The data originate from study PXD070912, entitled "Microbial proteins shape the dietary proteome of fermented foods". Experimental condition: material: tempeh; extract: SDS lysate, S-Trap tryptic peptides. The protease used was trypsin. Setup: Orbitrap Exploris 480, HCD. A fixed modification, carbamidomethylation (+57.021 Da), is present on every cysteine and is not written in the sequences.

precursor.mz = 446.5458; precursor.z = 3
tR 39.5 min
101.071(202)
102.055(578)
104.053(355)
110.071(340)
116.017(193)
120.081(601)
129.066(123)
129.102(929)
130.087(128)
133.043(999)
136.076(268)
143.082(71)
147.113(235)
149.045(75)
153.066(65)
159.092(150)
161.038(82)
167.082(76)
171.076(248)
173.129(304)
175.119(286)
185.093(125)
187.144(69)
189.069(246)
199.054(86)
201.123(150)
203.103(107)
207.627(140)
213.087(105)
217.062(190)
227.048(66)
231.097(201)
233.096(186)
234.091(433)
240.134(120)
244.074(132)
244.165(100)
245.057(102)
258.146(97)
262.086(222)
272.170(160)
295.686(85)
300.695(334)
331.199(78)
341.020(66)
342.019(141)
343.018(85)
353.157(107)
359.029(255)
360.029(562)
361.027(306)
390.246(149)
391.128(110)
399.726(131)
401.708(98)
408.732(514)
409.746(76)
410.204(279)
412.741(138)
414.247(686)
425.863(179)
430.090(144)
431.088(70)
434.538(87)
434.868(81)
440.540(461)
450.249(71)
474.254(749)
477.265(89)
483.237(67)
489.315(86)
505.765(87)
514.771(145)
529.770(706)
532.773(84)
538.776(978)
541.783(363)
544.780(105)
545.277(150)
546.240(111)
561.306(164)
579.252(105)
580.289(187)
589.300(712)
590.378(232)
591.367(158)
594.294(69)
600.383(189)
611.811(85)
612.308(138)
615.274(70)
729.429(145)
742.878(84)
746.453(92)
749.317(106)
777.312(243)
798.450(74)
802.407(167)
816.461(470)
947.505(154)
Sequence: CTEMSELRSPK [secure]
Chemical formula: C53H92N16O20S2
Theoretical neutral mass: 1336.6115 Da
Bond coverage: 9 of 10
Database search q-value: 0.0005
Cleavage: one end was not made by the enzyme
Residues the ladder does not order: L7-R8
Interpreted peaks: 133.043: a1 | 538.776: y9^2+ | 129.102: y1-H2O | 474.254: y8^2+ | 589.300: y10^2+ | 529.770: y9-H2O^2+ | 102.055: Imm-E | 408.732: y7^2+ | 816.461: y7 | 440.540: precursor-H2O^3+ | 234.091: a2 | 104.053: Imm-M | 300.695: y5^2+ | 147.113: y1 | 262.086: b2 | 600.383: y5 | 580.289: y10-H2O^2+ | 947.505: y8 | 729.429: y6 | 244.074: b2-H2O | 399.726: y7-H2O^2+ | 130.087: y1-NH3 | 391.128: b3 | 244.165: y2 | 331.199: y3 | 798.450: y7-H2O